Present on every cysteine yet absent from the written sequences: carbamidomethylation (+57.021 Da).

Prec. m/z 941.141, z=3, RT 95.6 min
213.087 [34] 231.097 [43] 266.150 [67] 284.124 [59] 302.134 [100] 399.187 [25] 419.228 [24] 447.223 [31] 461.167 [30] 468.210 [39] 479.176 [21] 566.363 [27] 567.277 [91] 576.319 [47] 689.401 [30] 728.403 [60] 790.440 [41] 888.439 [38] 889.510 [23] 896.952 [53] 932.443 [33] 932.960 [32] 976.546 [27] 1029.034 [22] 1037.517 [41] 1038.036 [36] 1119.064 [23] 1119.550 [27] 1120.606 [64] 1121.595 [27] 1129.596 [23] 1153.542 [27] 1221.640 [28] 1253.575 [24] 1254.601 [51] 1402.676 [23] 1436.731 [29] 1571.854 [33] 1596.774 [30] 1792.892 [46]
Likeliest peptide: (fo)-TTAPSVYPLAPVCGGTTGSSVTLGCLVK, favoured, 70%; T(fo)TAPSVYPLAPVCGGTTGSSVTLGCLVK, outside chance, 10%; TT(fo)APSVYPLAPVCGGTTGSSVTLGCLVK, outside chance, 10%
The fragments leave the site open.
Precursor neutral mass: 2820.401 Da
Assigned peaks for the leading candidate:
b2-H2O	213.087
b2	231.097
b3-H2O	284.124
b3	302.134
b4	399.187
int. PSVY	447.223
b5-H2O	468.210
b6-H2O	567.277
y5	576.319
y6	689.401
y7	790.440
y18-NH3++	888.439
y8	889.510
y18++	896.952
y9	976.546
y21-NH3++	1029.034
y21++	1037.517
y22++	1119.064
y11	1120.606
y12	1221.640
y15	1436.731
y16	1596.774
y18	1792.892

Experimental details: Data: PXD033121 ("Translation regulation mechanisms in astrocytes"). The origin of the sample is Mus musculus. Proteolysis: trypsin. The peptide ions were fragmented by HCD; the mass spectrometer was Q Exactive HF.